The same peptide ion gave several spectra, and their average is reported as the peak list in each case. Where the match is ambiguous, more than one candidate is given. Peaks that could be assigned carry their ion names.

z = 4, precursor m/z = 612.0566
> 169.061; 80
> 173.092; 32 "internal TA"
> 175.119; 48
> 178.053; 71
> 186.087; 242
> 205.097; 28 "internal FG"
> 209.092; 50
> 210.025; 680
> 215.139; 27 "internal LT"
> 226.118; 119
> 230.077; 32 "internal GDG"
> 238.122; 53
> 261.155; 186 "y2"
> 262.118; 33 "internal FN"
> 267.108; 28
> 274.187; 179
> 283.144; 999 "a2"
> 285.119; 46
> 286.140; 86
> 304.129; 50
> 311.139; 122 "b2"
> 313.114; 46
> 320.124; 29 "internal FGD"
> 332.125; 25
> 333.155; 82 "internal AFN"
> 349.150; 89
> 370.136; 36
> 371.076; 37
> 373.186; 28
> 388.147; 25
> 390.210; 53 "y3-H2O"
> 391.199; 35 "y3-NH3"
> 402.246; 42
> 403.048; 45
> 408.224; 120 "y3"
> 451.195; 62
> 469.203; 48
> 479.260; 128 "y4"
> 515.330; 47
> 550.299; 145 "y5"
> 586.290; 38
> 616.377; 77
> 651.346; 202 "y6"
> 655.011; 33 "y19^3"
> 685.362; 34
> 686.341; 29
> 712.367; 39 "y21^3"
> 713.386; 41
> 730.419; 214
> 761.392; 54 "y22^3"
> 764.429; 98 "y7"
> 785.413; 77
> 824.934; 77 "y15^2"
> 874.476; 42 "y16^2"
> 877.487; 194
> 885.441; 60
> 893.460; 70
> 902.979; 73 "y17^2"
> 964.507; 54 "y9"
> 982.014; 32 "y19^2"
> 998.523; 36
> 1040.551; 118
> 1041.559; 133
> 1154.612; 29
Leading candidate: YFGDGTGVGLRKDDAELTAAFNK (very high)
Modifications: none
Intensity explained: 45%
Backbone bonds with an ion: 13 of 22
Protein: Lysine/arginine/ornithine-binding periplasmic protein (argT, P09551)
Residues: 212-234
Species: Escherichia coli

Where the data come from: The sample material stems from Escherichia coli. Fragmented by HCD.